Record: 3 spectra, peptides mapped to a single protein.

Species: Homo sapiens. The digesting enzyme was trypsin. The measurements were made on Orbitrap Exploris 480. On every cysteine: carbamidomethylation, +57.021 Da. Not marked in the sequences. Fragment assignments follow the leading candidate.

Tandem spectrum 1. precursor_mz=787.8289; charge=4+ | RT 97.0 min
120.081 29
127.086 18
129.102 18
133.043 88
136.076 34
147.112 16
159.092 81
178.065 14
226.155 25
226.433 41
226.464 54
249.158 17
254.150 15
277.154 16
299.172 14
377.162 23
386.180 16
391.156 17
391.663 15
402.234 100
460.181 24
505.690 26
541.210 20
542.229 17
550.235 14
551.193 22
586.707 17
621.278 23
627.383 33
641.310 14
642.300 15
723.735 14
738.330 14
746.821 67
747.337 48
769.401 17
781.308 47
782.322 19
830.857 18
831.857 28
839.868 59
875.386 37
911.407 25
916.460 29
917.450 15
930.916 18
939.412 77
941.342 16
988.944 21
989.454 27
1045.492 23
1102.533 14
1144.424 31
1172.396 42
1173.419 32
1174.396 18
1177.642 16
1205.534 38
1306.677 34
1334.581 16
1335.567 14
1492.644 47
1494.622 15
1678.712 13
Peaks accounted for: 120.08: F immonium; 129.10: y1-H2O; 133.04: C(cam) immonium; 147.11: y1; 159.09: W immonium; 226.16: internal PK; 299.17: internal AVGA; 386.18: internal GAAW; 391.16: b6++; 402.23: y4; 550.24: b4; 551.19: b8++; 586.71: b9++; 621.28: b5; 627.38: y6; 746.82: y13++; 769.40: y7-H2O; 781.31: b6; 830.86: y14-H2O++; 839.87: y14++; 875.39: y15++; 916.46: y8; 930.92: y17-NH3++; 939.41: y17++; 941.34: b7; 988.94: y18++; 989.45: y18++ iso1; 1045.49: y9; 1172.40: b9; 1205.53: y10; 1334.58: y11; 1492.64: y13; 1678.71: y14
Proposed peptides:
#1 FRMDACCCAVGAAWGTECEECPKPGTK 99%

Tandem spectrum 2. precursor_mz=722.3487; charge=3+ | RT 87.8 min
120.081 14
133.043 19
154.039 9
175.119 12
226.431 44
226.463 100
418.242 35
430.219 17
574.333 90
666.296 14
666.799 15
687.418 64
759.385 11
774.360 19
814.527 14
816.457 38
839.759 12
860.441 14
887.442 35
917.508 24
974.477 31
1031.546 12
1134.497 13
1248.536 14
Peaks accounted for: 120.08: F immonium; 133.04: C(cam) immonium; 175.12: y1; 418.24: y4; 574.33: y6; 666.30: b13-H2O++; 666.80: b13-H2O++ iso1; 687.42: y7; 759.39: y15-H2O++; 774.36: b8; 816.46: y8; 887.44: b9; 917.51: y9; 974.48: b10; 1031.55: y10; 1134.50: b11; 1248.54: b12
Proposed peptides:
#1 FGPRGDGSLSCNTEIGVGVSR 99%

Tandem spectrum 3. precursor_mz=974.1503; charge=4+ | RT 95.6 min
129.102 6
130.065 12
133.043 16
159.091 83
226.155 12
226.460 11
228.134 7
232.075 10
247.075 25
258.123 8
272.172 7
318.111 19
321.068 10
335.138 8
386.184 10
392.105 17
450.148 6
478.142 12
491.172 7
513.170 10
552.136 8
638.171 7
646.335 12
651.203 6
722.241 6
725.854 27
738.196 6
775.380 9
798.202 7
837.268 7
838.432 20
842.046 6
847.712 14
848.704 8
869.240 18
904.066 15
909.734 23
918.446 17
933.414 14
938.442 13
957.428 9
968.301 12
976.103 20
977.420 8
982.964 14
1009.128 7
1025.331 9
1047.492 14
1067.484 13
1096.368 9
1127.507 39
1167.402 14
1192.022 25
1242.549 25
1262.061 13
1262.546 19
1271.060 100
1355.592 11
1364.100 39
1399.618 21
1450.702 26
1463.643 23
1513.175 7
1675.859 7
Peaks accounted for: 133.04: C(cam) immonium; 159.09: W immonium; 226.16: internal PK; 228.13: internal AVG; 232.08: internal AC; 247.08: b2; 258.12: internal AW; 272.17: y2; 318.11: b3; 321.07: internal CC; 386.18: internal CPK; 392.11: internal ACC; 450.15: a4; 478.14: b4; 491.17: internal CCAV; 552.14: internal ACCC; 638.17: b5; 646.34: y5; 725.85: y12++; 775.38: y6; 798.20: b6; 838.43: y14++; 847.71: y21+++; 869.24: b7; 909.73: y22+++; 918.45: y15++; 933.41: y23+++; 938.44: y7; 968.30: b8; 976.10: y25+++; 982.96: y16++; 1009.13: y26+++; 1025.33: b9; 1047.49: y17++; 1067.48: y8; 1096.37: b10; 1127.51: y18++; 1167.40: b11; 1192.02: y19++; 1242.55: y20++; 1262.06: y21-H2O++; 1262.55: y21-NH3++; 1271.06: y21++; 1355.59: y22-NH3++; 1364.10: y22++; 1399.62: y23++; 1450.70: y12; 1463.64: y25++; 1513.18: y26++; 1675.86: y14
Proposed peptides:
#1 MDACCCAVGAAWGTECEECPKPGTKEYETLCPR 99%

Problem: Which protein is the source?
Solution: Fibrillin-2 (FBN2, P35556).